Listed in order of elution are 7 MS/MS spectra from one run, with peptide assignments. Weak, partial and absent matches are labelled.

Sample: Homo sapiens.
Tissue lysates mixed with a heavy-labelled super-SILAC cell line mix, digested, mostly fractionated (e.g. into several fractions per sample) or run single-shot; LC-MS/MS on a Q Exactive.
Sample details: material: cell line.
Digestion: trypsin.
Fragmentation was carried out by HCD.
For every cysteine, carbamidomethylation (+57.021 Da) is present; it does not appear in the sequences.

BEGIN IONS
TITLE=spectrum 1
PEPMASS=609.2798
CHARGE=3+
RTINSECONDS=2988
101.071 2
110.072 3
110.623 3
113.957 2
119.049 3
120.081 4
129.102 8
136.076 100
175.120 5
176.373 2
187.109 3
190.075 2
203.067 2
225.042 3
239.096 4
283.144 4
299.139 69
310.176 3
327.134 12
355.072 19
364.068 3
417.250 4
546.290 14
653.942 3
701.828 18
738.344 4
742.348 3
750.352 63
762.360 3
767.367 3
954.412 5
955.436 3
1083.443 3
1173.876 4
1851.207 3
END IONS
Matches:
- YYPPREEETN[Deamidated]EIER - good, 90%
What each peak is: 175.120: y1 | 417.250: y3 | 546.290: y4 | 762.360: y6 | 701.828: y11^2+ | 750.352: y12^2+ | 327.134: b2 | 299.139: a2 | 738.344: int. PPREEE | 136.076: Imm-Y

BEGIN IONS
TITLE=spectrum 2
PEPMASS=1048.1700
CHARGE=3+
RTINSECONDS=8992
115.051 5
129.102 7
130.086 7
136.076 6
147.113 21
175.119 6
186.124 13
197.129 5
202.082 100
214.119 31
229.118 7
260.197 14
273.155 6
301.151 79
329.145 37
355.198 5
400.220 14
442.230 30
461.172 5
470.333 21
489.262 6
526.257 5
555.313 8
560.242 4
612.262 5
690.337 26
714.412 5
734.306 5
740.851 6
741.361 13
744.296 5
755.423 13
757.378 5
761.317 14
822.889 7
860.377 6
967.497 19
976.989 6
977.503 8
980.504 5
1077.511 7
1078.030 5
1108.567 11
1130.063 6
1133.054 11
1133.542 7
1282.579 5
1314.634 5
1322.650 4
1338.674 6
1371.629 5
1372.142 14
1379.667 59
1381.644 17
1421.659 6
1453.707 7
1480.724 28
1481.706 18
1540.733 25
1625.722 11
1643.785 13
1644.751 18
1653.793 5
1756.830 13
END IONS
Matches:
- SNVVDDMVQSNPVLYTPGEEPDHCVVIK with an M+1 precursor - tentative, 55%
- SNVVDDMVQSN[Deamidated]PVLYTPGEEPDHCVVIK - speculative, 30%
- anything else - speculative, 15%
What each peak is, assuming the first: 147.113: y1 | 260.197: y2 | 755.423: y6 | 967.497: y8 | 1379.667: y12 | 690.337: y12^2+ | 1480.724: y13 | 740.851: y13^2+ | 1643.785: y14 | 1756.830: y15 | 976.989: y17^2+ | 1077.511: y19^2+ | 1371.629: y24^2+ | 202.082: b2 | 301.151: b3 | 400.220: b4 | 761.317: b7 | 860.377: b8 | 129.102: y1-H2O | 130.086: y1-NH3 | 1133.054: y20-NH3^2+ | 612.262: b6-H2O | 744.296: b7-NH3 | 1481.706: b14-NH3 | 1644.751: b15-NH3 | 273.155: a3 | 186.124: int. NV-CO | 197.129: int. PV | 214.119: int. NV | 461.172: int. VDDM | 136.076: Imm-Y | 1372.142: y24^2+ isotope

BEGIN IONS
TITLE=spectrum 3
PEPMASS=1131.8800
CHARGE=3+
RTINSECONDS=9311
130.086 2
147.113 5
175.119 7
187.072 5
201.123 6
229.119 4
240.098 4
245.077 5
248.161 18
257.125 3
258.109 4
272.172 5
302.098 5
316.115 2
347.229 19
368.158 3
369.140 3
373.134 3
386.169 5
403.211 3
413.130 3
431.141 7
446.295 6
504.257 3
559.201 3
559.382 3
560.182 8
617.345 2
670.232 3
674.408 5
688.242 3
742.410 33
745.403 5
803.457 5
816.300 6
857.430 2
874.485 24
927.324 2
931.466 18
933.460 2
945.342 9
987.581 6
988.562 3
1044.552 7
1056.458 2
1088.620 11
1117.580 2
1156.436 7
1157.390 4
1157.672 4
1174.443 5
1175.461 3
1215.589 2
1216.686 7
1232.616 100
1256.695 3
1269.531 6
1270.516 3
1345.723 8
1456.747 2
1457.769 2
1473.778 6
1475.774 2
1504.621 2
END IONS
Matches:
- QPTTHPEETEEELTEQQEVLLGEGALTMPR with an M+1 precursor - good, 90%
What each peak is: 175.119: y1 | 272.172: y2 | 403.211: y3 | 504.257: y4 | 617.345: y5 | 745.403: y7 | 931.466: y9 | 1044.552: y10 | 1256.695: y12

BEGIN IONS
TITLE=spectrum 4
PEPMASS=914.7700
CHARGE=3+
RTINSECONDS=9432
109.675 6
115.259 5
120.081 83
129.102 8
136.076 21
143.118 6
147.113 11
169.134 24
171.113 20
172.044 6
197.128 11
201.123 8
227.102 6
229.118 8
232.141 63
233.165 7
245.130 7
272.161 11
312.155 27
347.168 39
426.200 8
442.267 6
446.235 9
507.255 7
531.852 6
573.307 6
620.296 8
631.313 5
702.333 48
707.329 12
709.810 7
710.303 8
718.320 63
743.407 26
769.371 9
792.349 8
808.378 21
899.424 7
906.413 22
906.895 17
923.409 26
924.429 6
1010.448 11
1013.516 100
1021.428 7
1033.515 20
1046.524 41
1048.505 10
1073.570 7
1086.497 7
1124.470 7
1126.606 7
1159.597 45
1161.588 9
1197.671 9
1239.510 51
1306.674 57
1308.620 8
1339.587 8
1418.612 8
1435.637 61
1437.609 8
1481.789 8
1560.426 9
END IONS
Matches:
- KAELMGISTDIFPVDNSDTSSSVDGR with an M+1 precursor - good, 90%
What each peak is: 232.141: y2 | 347.168: y3 | 446.235: y4 | 620.296: y6 | 707.329: y7 | 808.378: y8 | 923.409: y9 | 1010.448: y10 | 1124.470: y11 | 1239.510: y12 | 1435.637: y14 | 718.320: y14^2+ | 442.267: b4 | 573.307: b5 | 743.407: b7 | 1046.524: b10 | 1159.597: b11 | 1306.674: b12 | 1418.612: y14-NH3 | 709.810: y14-NH3^2+ | 312.155: b3-NH3 | 143.118: int. GI-CO | 169.134: int. PV-CO | 171.113: int. GI | 197.128: int. PV | 201.123: int. IS | 229.118: int. DI | 245.130: int. LM | 426.200: int. PVDN | 120.081: Imm-F

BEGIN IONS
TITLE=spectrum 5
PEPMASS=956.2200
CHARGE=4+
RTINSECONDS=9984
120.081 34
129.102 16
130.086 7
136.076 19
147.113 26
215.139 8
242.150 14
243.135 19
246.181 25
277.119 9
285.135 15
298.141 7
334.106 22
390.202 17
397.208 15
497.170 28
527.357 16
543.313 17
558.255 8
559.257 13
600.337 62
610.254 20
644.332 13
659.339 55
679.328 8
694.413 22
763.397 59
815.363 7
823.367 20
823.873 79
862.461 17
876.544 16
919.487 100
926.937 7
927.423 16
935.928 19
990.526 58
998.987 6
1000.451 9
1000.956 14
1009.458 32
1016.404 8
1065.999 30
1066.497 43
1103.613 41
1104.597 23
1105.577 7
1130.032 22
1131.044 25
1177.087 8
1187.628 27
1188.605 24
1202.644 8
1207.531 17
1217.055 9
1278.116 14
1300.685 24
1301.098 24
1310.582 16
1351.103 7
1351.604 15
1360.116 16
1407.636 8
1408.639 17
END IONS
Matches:
- HFACEQNLLSRPDGSASFLQGDTSVLAGVYGPAEVK with an M+1 precursor - tentative, 55%
- HFACEQNLLSRPDGSASFLQ[Deamidated]GDTSVLAGVYGPAEVK - speculative, 30%
- anything else - speculative, 15%
What each peak is, assuming the first: 147.113: y1 | 246.181: y2 | 543.313: y5 | 600.337: y6 | 763.397: y7 | 862.461: y8 | 919.487: y9 | 990.526: y10 | 1103.613: y11 | 285.135: b2 | 935.928: b17^2+ | 1009.458: b18^2+ | 1065.999: b19^2+ | 1130.032: b20^2+ | 129.102: y1-H2O | 130.086: y1-NH3 | 927.423: b17-NH3^2+ | 1000.451: b18-H2O^2+ | 1000.956: b18-NH3^2+ | 1301.098: b24-H2O^2+ | 242.150: int. LQ | 298.141: int. PAE | 397.208: int. PAEV | 120.081: Imm-F | 136.076: Imm-Y | 1066.497: b19^2+ isotope

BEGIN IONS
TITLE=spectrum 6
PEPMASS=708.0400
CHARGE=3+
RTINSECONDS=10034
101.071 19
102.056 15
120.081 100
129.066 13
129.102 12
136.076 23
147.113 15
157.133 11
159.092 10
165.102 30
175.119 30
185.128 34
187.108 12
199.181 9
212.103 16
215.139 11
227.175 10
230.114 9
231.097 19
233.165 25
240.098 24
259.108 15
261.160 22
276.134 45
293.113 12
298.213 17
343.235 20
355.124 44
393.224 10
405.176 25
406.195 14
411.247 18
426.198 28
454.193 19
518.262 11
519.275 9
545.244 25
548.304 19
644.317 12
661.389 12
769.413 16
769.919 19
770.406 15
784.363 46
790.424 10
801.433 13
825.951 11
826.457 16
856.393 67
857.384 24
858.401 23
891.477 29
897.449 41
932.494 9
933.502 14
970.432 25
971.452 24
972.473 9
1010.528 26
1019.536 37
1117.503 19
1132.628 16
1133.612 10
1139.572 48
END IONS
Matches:
- QQDVIYELIQTELHHVR with an M+1 precursor - fair, 75%
- Q[Deamidated]QDVIYELIQTELHHVR - speculative, 10%
- anything else - speculative, 15%
What each peak is, assuming the first: 175.119: y1 | 411.247: y3 | 548.304: y4 | 661.389: y5 | 790.424: y6 | 891.477: y7 | 1019.536: y8 | 1132.628: y9 | 769.413: y12^2+ | 825.951: y13^2+ | 240.098: b2-NH3 | 355.124: b3-NH3 | 454.193: b4-NH3 | 858.401: b7-H2O | 972.473: b8-NH3 | 101.071: a1 | 406.195: int. IYE | 102.056: Imm-E | 136.076: Imm-Y | 769.919: y12^2+ isotope | 826.457: y13^2+ isotope

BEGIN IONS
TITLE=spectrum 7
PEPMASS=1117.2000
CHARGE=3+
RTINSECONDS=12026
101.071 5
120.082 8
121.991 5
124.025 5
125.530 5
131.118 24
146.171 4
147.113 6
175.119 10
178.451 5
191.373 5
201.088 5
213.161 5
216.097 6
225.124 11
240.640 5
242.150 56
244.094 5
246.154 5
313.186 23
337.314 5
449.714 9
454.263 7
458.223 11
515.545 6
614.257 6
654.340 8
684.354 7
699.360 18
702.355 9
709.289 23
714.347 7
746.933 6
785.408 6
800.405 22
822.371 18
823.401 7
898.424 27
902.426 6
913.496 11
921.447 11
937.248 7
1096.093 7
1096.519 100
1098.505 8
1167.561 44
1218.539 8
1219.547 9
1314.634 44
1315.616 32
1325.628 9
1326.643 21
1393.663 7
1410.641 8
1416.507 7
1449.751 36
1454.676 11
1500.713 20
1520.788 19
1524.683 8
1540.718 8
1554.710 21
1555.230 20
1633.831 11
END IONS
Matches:
- LQAETGVTISQ[Deamidated]VDEETFSVFAPTPSAMHEAR - tentative, 45%
- LQAETGVTISQVDEETFSVFAPTPSAMHEAR with an M+1 precursor - tentative, 45%
What each peak is, assuming the first: 175.119: y1 | 246.154: y2 | 714.347: y6 | 898.424: y8 | 449.714: y8^2+ | 1096.519: y10 | 1167.561: y11 | 1314.634: y12 | 1500.713: y14 | 1454.676: y27^2+ | 1554.710: y29^2+ | 242.150: b2 | 313.186: b3 | 699.360: b7 | 800.405: b8 | 913.496: b9 | 225.124: b2-NH3 | 1326.643: b13-NH3 | 201.088: int. AE | 101.071: Imm-Q | 120.082: Imm-F